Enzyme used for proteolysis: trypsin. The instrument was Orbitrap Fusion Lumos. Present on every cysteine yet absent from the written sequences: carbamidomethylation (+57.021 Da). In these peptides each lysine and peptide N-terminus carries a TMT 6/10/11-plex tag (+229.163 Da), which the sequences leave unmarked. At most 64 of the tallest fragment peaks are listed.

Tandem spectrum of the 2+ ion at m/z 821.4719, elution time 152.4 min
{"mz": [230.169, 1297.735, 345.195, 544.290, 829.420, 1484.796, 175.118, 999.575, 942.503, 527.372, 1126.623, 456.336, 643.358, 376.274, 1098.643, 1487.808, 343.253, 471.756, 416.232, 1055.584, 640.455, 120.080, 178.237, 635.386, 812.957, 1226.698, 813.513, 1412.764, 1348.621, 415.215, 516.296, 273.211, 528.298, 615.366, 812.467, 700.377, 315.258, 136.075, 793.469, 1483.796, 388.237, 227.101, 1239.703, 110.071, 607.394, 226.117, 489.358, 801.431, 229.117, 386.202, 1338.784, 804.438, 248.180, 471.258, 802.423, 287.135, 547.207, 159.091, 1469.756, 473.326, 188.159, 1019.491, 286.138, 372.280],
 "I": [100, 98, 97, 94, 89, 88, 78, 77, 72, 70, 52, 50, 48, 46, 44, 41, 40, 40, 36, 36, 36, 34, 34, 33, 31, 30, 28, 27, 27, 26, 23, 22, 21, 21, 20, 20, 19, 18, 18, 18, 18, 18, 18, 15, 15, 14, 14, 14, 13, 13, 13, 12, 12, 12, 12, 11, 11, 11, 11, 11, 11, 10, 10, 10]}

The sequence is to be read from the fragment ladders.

Precursor: m/z 821.4719; charge: 2+; neutral mass: 1640.929 Da.

We read the y series from the C-terminus, starting from water plus a proton (19.018):
y1 175.118: +156.100 = R
y ion 813.513: +638.395 = unidentified residues
y ion 999.575: +186.062 = perhaps W, or A + D, or E + G (order unknown)
y ion 1098.643: +99.068 = V
y ion 1226.698: +128.055 = Q
y ion 1297.735: +71.037 = A
How far from the last y ion to MH+? 344.20 = D with the terminal +229.16

b series from the N-terminal end, starting value H+ (1.007):
b1 345.195: +344.188 = D with the terminal +229.16
b2 416.232: +71.037 = A
b3 544.290: +128.058 = Q
b4 643.358: +99.068 = V
b5 700.377: +57.019 = G
b6 829.420: +129.043 = E
b7 942.503: +113.083 = L/I
b8 1055.584: +113.081 = L/I
b9 1126.623: +71.039 = A
b10 1239.703: +113.080 = L/I
b11 1338.784: +99.081 = V
Whole peptide (MH+, less water) minus the last b ion: 285.14 = perhaps E + R, or V + W (order unknown)

Across the two ladders, b 1338.784 to the complement of y 175.118: 129.04 = E

The peptide assignment is DAQVGELLALVER, for which the calculated mass is 1640.930 Da. Note that the steps do not separate L from I.

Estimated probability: 0.99
Labelled peaks: {"175.118": "y1", "229.117": "internal VE", "230.169": "tag ion", "286.138": "internal VGE", "287.135": "y2-NH3", "345.195": "b1", "386.202": "y3-NH3", "388.237": "a2", "416.232": "b2", "516.296": "a3", "544.290": "b3", "615.366": "a4", "643.358": "b4", "700.377": "b5", "812.467": "p-H2O++", "812.957": "p-NH3++", "813.513": "y7", "829.420": "b6", "942.503": "b7", "999.575": "y9", "1055.584": "b8", "1098.643": "y10", "1126.623": "b9", "1226.698": "y11", "1239.703": "b10", "1297.735": "y12", "1338.784": "b11"}